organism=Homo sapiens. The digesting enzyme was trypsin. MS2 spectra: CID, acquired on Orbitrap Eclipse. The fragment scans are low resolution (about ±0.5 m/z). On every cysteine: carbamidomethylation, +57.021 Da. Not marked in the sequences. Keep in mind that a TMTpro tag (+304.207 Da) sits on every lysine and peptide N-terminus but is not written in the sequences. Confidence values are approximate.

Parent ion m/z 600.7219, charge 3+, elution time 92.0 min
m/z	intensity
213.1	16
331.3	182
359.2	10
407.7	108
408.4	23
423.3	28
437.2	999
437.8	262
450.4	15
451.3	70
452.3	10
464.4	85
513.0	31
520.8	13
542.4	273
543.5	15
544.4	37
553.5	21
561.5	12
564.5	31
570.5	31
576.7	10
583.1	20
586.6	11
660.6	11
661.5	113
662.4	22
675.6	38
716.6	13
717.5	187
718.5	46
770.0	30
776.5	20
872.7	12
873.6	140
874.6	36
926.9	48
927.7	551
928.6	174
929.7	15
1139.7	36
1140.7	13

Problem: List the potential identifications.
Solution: VLSLPLPDPLK
Confidence in the match: high, 99%

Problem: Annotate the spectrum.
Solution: {"y3^2": 331.3, "b5^2": 407.7, "y5^2": 437.2, "y1": 451.3, "y1+i": 452.3, "b6^2": 464.4, "b7^2": 513.0, "y7^2": 542.4, "y2": 564.5, "b8^2": 570.5, "y3": 661.5, "y3+i": 662.4, "b10^2": 675.6, "b4": 717.5, "b4+i": 718.5, "y4": 776.5, "y5": 873.6, "y5+i": 874.6, "b6": 927.7, "b6+i": 928.6, "b8": 1139.7, "b8+i": 1140.7}

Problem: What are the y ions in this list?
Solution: y1, y2, y3, y4, y5 and y7.